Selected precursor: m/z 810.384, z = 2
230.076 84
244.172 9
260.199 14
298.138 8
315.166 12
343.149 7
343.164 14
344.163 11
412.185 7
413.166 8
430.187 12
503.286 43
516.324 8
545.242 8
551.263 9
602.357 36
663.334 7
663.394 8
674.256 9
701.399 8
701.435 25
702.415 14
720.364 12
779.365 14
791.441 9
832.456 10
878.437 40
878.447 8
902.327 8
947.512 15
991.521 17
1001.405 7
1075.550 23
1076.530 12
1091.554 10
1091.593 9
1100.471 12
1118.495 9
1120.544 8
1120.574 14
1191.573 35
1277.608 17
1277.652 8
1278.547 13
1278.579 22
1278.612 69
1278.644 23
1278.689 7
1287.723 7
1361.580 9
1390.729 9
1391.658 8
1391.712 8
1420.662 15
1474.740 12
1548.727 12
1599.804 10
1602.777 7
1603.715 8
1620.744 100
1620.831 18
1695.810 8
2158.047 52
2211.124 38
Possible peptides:
* DNISDENMVVNELK | 0.99
Molecular formula: C66H110N18O27S | Matched intensity: 28% | Backbone bonds with an ion: 9 of 13 | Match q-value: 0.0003 | Species: Mus musculus | Measured neutral mass: 1618.753 Da | Stretches of unproven order: D1-N2, M8-V9, N11-E12, L13-K14
Fragment assignments: b2+ = 230.076; y2+ = 260.199; a3+ = 315.166; b3+ = 343.164; b4-H2O+ = 412.185; b4-NH3+ = 413.166; b4+ = 430.187; y4+ = 503.286; y5+ = 602.357; b6+ = 674.256; y7+ = 832.456; b8-NH3+ = 902.327; b9-NH3+ = 1001.405; y9+ = 1075.550; b10-NH3+ = 1100.471; y11+ = 1277.608

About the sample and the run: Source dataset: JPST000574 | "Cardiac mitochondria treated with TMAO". The analysed material came from Mus musculus. Cardiac mitochondrial fractions; SDS-PAGE lanes cut into 7 sections, in-gel trypsin digestion; nano-LC (ChromeXP C18 chip, trap and elute, 40 min gradient) coupled to TripleTOF 5600+ via nano-ESI, duplicate injections. Sample details: run type: fraction series; material: cardiac mitochondria; extract: SDS-PAGE in-gel tryptic digest. Proteolysis: trypsin. MS instrument: TripleTOF 5600.